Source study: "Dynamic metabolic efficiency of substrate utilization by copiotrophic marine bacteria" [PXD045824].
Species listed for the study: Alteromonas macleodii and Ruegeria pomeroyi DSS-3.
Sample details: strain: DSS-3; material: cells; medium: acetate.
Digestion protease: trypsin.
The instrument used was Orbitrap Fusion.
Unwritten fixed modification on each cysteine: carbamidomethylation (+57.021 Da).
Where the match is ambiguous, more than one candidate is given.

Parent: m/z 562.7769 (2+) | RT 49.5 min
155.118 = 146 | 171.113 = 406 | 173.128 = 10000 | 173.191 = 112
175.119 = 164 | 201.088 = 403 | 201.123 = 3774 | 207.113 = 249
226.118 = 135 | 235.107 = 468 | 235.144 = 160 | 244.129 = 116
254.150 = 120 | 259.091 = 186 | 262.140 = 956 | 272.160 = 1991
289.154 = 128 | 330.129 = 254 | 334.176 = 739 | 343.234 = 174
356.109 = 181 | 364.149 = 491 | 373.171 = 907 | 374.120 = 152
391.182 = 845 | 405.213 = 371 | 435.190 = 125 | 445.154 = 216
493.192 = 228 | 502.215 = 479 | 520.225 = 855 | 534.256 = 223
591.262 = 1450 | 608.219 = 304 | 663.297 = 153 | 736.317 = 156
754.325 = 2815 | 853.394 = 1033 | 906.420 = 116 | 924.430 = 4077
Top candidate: TVAVYAEEDK
Certainty: very strong
Mods: none; Formula: C49H77N11O19; Backbone bonds with an ion: 7 of 9; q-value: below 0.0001; Protein match: Pyruvate carboxylase (pyc, Q5LU87); Taxon: Ruegeria pomeroyi
Identified fragments: 262.140 y2, 391.182 y3, 520.225 y4, 591.262 y5, 754.325 y6, 853.394 y7, 924.430 y8, 201.123 b2, 272.160 b3, 244.129 y2-H2O, 373.171 y3-H2O, 502.215 y4-H2O, 736.317 y6-H2O, 906.420 y8-H2O, 254.150 b3-H2O, 173.128 a2, 171.113 int VA, 201.088 int AE, 207.113 int YA-CO, 235.107 int YA, 259.091 int EE, 330.129 int AEE, 334.176 int AVY, 356.109 int EED-H2O, 364.149 int YAE, 374.120 int EED, 405.213 int AVYA, 445.154 int AEED, 493.192 int YAEE